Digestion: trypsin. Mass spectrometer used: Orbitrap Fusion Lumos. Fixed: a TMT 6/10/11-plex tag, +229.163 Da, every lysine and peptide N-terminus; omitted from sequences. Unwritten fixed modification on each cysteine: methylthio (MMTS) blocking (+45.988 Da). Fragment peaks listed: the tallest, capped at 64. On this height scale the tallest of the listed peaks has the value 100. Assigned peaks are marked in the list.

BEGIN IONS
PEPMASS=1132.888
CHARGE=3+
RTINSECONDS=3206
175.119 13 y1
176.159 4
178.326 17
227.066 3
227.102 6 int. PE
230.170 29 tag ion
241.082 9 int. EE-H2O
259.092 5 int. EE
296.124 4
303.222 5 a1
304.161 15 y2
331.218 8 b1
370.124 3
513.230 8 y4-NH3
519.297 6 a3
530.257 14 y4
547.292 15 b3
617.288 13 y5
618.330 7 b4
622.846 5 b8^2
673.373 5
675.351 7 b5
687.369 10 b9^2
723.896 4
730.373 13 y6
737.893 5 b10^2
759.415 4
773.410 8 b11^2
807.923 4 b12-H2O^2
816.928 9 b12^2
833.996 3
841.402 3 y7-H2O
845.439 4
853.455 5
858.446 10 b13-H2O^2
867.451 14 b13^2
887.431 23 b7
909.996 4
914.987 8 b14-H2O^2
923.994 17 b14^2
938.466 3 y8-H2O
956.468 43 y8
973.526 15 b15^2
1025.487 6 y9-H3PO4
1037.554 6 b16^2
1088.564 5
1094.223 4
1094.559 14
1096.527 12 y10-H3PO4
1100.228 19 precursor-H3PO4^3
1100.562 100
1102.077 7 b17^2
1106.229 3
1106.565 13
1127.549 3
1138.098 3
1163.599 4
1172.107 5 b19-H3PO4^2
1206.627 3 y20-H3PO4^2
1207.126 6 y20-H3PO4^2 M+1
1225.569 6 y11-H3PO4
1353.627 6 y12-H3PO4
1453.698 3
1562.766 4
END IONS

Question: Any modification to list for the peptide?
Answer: Yes. On the peptide: phosphorylation on S19.

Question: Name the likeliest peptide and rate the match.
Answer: TSEAGPDKETASTLVQEAS(ph)PELSPEER (confidence 99%)